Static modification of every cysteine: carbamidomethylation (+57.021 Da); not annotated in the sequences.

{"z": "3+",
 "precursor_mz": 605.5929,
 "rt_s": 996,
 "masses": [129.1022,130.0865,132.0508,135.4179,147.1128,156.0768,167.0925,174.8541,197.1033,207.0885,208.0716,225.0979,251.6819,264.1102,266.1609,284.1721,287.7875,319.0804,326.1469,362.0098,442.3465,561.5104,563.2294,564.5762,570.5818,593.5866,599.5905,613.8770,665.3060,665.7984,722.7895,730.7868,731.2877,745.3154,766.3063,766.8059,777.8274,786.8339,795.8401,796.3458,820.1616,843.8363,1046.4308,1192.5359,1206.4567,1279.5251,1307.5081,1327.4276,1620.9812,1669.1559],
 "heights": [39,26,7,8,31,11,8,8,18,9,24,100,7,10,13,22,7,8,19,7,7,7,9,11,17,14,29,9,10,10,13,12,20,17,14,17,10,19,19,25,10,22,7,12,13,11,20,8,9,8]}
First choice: SHTCHECNRMFAHK
Confidence: near certain, 99%
Next best: none found
Calculated mass: 1813.7559 Da | Precursor mass error: +0.5 ppm | Share of listed intensity explained: 60% | Bonds covered: 7 of 13 | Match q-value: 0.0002 | Protein match: Transcriptional repressor CTCFL-like (LOC113503682, A0A7E5WLA4) | Protein positions: 475-488 | Neutral mass: 1813.757 Da | Order not fixed by the main ion series: S1-H2, E6-F11
Peak identities: 129.1022 y1-H2O; 130.0865 y1-NH3; 147.1128 y1; 197.1033 a2; 207.0885 b2-H2O; 225.0979 b2; 266.1609 y2-H2O; 284.1721 y2; 326.1469 b3; 599.5905 precursor-H2O³⁺; 665.3060 y10²⁺; 730.7868 b11²⁺; 731.2877 b11²⁺+i; 745.3154 y11²⁺; 766.3063 b12²⁺; 766.8059 b12²⁺+i; 786.8339 y12-H2O²⁺; 795.8401 y12²⁺; 796.3458 y12²⁺+i; 1192.5359 y9

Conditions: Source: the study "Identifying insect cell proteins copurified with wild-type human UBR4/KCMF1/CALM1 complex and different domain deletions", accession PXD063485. Species of origin: Trichoplusia ni. Recorded for this sample: strain: High Five cells; material: purified recombinant human UBR4/KCMF1/CALM1 complex with copurified insect proteins; extract: HisTrap affinity and size-exclusion purification. Enzymatic digestion was performed using trypsin. The instrument in this experiment was Orbitrap Exploris 480; ions were fragmented by HCD.